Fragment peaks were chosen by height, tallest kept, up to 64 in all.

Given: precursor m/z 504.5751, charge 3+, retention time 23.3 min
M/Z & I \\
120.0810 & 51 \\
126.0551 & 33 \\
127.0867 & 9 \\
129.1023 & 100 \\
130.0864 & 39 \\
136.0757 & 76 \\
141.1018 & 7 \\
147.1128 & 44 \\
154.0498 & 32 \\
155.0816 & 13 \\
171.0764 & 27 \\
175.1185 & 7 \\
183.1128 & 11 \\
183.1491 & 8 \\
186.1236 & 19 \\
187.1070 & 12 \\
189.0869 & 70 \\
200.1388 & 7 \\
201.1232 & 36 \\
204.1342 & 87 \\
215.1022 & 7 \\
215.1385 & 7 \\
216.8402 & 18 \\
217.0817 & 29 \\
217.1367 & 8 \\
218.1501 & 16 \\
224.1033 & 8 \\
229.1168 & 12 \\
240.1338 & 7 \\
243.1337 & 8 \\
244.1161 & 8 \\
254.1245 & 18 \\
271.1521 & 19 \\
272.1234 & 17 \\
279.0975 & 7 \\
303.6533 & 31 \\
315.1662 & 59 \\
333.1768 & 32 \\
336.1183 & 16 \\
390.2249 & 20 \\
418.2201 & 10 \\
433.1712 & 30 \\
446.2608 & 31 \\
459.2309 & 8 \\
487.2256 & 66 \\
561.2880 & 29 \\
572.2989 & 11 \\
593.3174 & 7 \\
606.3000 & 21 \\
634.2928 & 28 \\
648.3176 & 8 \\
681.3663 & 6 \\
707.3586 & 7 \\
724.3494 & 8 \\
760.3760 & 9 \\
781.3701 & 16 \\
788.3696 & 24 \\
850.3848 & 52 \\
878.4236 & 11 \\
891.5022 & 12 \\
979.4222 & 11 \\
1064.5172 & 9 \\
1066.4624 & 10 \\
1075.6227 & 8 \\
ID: SENRFPGYDIEGK
Probability: 0.99
PTMs: none; Mass error: -1.2 ppm; Explained intensity: 72%; Bond coverage: 10 of 12; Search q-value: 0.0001; Source protein: 60S ribosomal protein (AA0117_g7267, A0A177DFZ5); Position in protein: 179-191; Precursor neutral mass: 1510.703 Da; Specificity: one end was not made by the enzyme; Stretches of unproven order: S1-E2, N3-R4
Explained peaks:
ion	m/z
F immonium	120.08
PG-CO internal	127.09
y1-H2O	129.10
y1-NH3	130.09
Y immonium	136.08
y1	147.11
PG internal	155.08
y2-H2O	186.12
y2-NH3	187.11
a2	189.09
DI-CO internal	201.12
y2	204.13
IE-CO internal	215.14
b2	217.08
DI internal	229.12
IE internal	243.13
b4++	244.12
NR internal	271.15
YD internal	279.10
y3-H2O	315.17
y3	333.18
GYD internal	336.12
NRF internal	418.22
PGYD internal	433.17
y4	446.26
a4	459.23
b4	487.23
y5	561.29
a5	606.30
b5	634.29
y11++	648.32
y6	724.35
a7	760.38
y7	781.37
b7	788.37
y8	878.42
b9	1066.46

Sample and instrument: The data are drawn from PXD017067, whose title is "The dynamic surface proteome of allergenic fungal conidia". Conditions of this sample: organism: Alternaria alternata; material: resting conidia. Digestion protease: trypsin. What were the spectra measured on? Q Exactive.